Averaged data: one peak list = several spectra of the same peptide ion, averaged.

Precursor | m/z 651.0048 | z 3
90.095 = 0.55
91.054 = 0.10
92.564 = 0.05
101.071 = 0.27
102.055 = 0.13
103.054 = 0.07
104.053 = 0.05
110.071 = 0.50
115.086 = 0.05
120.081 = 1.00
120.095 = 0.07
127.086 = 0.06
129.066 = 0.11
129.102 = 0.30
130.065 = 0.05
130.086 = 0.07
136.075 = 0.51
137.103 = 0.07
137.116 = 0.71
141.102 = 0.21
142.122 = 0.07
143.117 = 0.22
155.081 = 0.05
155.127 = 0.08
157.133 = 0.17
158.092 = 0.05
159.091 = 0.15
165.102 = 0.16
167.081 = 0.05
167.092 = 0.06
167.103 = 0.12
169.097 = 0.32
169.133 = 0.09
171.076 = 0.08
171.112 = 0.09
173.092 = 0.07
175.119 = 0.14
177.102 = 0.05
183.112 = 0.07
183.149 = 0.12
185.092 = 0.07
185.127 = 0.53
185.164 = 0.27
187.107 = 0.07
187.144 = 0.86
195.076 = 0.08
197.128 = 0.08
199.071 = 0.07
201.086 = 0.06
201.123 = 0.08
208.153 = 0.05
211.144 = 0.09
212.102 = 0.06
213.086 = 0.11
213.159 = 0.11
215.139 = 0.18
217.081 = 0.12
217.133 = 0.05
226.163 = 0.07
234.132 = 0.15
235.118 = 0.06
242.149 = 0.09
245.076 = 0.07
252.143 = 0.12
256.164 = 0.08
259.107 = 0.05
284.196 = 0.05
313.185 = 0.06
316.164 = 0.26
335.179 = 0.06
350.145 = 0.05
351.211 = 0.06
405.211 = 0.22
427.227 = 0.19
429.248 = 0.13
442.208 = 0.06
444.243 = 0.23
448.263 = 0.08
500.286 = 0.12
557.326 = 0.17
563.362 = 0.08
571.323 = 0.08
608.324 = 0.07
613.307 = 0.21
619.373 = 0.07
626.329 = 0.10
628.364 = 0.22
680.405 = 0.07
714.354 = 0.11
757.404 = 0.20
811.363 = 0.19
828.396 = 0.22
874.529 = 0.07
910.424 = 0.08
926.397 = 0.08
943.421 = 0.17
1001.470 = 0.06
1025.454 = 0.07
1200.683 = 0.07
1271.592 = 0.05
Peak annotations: 187.144 [a2], 185.127 [y1], 101.071 [Imm-Q], 828.396 [y6], 613.307 [y4], 811.363 [y6-NH3], 427.227 [y3], 215.139 [b2], 943.421 [y7], 159.091 [Imm-W], 714.354 [y5], 926.397 [y7-NH3], 197.128 [b2-H2O], 680.405 [b6], 313.185 [y2], 1271.592 [y10]
First choice: TLTDK(+8)LTNIDNTWNQR(+10)
Probability correct: 99%
Modifications: a heavy SILAC label on K5 and a heavy SILAC label on R16
Formula: C70[13C]12H133N19[15N]6O29
Intensity explained: 23%
Bonds covered: 9 of 15

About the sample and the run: The specimen is from Escherichia coli. Peptides were fragmented with HCD.